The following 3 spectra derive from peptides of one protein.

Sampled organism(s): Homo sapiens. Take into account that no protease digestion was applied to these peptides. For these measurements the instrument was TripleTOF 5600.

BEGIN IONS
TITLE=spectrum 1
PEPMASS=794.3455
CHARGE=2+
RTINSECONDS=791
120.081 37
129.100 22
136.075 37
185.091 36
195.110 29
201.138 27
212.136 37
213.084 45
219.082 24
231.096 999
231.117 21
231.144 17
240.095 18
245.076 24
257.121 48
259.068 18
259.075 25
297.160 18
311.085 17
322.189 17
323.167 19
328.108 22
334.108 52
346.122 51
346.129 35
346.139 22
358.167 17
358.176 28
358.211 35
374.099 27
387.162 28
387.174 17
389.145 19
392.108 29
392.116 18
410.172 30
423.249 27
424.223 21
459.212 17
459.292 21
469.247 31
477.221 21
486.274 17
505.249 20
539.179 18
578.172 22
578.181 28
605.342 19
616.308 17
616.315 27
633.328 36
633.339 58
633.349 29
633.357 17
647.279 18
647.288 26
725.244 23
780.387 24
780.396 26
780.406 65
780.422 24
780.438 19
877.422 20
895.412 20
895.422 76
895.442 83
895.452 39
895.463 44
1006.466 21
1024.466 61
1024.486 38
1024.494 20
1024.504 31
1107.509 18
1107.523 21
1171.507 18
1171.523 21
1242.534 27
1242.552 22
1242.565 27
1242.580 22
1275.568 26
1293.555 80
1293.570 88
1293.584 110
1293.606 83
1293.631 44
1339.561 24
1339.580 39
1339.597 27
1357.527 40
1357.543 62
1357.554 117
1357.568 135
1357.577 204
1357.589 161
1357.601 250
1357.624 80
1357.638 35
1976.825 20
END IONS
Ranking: {"KTQQFFDEM(+15.99)ADPD": "99%"}
Identified fragments:
y2 231.096
b11 1357.577
b11-64 1293.584
b7 895.422
b6 780.406
b8 1024.466
b5 633.339
M(+15.99)AD internal 334.108
y3 346.122
y2-18 213.084
immonium F 120.081
b2-18 212.136
b3 358.211
b4-17 469.247
FFD internal 410.172
TQQ internal 358.176
DEM(+15.99)-18 internal 374.099
b11-18 1339.561
y3-18 328.108
b10 1242.552
b8-18 1006.466
b7-18 877.422
TQQF internal 505.249
a5 605.342
b9 1171.507
DEM(+15.99) internal 392.116
FDEM(+15.99) internal 539.179
b9-64 1107.509
b4 486.274
b5-17 616.308

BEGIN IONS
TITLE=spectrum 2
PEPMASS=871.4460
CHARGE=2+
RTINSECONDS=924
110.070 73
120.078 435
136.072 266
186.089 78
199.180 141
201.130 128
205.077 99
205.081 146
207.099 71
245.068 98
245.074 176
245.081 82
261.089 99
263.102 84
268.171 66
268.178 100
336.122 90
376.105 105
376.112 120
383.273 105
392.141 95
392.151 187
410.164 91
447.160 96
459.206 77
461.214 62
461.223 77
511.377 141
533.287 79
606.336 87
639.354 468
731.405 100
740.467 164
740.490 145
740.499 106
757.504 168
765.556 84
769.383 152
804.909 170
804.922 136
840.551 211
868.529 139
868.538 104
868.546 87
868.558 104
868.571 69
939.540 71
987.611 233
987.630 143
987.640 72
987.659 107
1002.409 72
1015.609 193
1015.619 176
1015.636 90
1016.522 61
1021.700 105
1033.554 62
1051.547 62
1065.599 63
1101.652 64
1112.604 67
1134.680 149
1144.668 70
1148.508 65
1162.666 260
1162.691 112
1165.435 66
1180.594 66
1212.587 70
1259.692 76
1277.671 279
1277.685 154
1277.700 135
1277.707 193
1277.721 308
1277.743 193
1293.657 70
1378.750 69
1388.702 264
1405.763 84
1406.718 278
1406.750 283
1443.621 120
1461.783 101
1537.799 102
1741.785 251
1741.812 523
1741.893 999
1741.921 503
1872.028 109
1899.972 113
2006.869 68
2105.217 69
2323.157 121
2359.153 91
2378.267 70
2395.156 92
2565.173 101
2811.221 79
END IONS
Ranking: {"ILRKTQQFFDEMAD": "99%"}
Identified fragments:
b10^2 639.354
immonium F 120.078
b11 1406.750
b11-18 1388.702
b9 1162.666
a8 987.611
a7 840.551
b8 1015.609
b13^2 804.909
b6 740.467
b12^2 769.383
a9 1134.680
y2 205.081
a2 199.180
b4 511.377
b10 1277.700
DEM internal 376.112
b3 383.273
b7 868.538
b12 1537.799
y4-18 447.160
FDE internal 392.141
y3 336.122
b10-18 1259.692
y8 1002.409
b9-18 1144.668
a11 1378.750

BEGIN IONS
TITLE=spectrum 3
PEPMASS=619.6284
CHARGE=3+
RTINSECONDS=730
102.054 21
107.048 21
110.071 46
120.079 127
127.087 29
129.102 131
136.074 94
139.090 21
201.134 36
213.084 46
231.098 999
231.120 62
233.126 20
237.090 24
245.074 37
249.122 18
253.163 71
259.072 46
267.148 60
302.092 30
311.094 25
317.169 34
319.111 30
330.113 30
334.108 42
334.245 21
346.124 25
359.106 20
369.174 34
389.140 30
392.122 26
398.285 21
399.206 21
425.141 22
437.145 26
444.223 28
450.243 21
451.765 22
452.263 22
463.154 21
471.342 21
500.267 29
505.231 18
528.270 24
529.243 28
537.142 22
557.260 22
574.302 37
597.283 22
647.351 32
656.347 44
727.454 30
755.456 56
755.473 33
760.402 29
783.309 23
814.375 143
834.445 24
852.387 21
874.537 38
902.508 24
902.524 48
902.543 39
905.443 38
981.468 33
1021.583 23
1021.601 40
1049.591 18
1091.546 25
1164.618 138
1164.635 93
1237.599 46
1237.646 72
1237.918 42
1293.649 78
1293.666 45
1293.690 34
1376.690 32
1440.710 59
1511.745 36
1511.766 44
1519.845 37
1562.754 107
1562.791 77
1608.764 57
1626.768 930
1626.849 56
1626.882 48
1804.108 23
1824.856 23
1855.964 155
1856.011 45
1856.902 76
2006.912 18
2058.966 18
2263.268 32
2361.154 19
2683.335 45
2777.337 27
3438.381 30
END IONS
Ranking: {"LRKTQQFFDEM(+15.99)ADPD": "99%"}
Identified fragments:
y2 231.098
b13 1626.768
b9 1164.618
immonium F 120.079
b13-64 1562.754
b2-17 253.163
b11 1440.710
b13-18 1608.764
b6 755.456
b7 902.524
y2-18 213.084
b10 1293.666
M(+15.99)AD internal 334.108
a8 1021.601
a7 874.537
DE internal 245.074
b9-17^2 574.302
b12 1511.745
b11-64 1376.690
a6 727.454
b2-17^2 127.087
y3 346.124
b7^2 451.765
b7^2 isotope 452.263
DEM(+15.99)A internal 463.154
b3 398.285
immonium E 102.054
b8 1049.591

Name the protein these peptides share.
V-type proton ATPase 116 kDa subunit a 1 (ATP6V0A1, Q93050).

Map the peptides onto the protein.
ILRKTQQFFDEMAD (131-144), LRKTQQFFDEMADPD (132-146), KTQQFFDEMADPD (134-146).

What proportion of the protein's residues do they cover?
covered=16; length=837 residues; coverage=2%